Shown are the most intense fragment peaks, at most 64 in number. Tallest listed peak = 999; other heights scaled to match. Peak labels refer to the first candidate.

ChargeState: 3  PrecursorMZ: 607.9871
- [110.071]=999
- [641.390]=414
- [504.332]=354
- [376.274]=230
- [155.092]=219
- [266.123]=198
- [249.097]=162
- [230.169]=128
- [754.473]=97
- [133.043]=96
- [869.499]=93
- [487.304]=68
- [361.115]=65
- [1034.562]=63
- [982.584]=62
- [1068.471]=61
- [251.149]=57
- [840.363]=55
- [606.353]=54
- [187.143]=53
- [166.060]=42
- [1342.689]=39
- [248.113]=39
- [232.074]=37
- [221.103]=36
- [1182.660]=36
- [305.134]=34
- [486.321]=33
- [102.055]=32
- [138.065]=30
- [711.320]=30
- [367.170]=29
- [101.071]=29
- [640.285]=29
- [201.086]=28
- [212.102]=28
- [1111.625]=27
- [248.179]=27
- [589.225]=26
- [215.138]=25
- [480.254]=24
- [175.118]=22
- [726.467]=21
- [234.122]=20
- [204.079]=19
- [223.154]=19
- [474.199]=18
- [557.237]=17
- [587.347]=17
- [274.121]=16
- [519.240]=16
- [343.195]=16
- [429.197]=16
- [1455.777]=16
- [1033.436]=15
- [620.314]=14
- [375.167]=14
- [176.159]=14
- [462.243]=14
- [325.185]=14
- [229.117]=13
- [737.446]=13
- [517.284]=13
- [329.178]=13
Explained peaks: immonium H at 110.071, y3 at 641.390, y2 at 504.332, y1 at 376.274, b2 at 266.123, b2-NH3 at 249.097, intact tag at 230.169, y4 at 754.473, immonium C(cam) at 133.043, y5 at 869.499, y2-NH3 at 487.304, C(+57.02)AE internal at 361.115, y6 at 982.584, b9 at 1068.471, IH internal at 251.149, b7 at 840.363, TL-CO internal at 187.143, y9 at 1342.689, b2-H2O at 248.113, C(+57.02)A internal at 232.074, y8 at 1182.660, y2-H2O at 486.321, immonium E at 102.055, b6 at 711.320, b3 at 367.170, immonium Q at 101.071, b5 at 640.285, AE internal at 201.086, y7 at 1111.625, TL internal at 215.138, b4 at 480.254, C(+57.02)A-CO internal at 204.079, IH-CO internal at 223.154, LC(+57.02)AE internal at 474.199, LC(+57.02) internal at 274.121, QTL internal at 343.195, AEID internal at 429.197, y10 at 1455.777, TLC(+57.02) internal at 375.167, b4-H2O at 462.243, QTL-H2O internal at 325.185, ID internal at 229.117, y4-NH3 at 737.446
Matches:
* HQTLC(+57.02)AEIDIHQK(+229.16)	99%
Modified residues: carbamidomethylation on C5 and a TMT 6/10/11-plex tag on K13; Calculated mass: 1820.9406 Da; Mass error: -0.6 ppm; Share of listed intensity explained: 84%; From protein: Spectrin beta chain (NEMVEDRAFT_v1g165235, A7S1C0); Protein positions: 1508-1520; Species: Nematostella vectensis; Order not shown by the fragments: H1-Q2

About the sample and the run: The sample under study is from Nematostella vectensis. The study defines the extracellular matrix proteome (matrisome) of the sea anemone Nematostella vectensis and how it changes across life stages. Decellularized mesoglea from planula larvae (3 dpf), primary polyps (10 dpf) and adults was analysed in biological triplicates by TMT9plex quantitative proteomics with high pH fractionation. The sample: material: decellularized mesoglea (extracellular matrix). Enzymatic digestion was performed using trypsin. Which instrument? Q Exactive.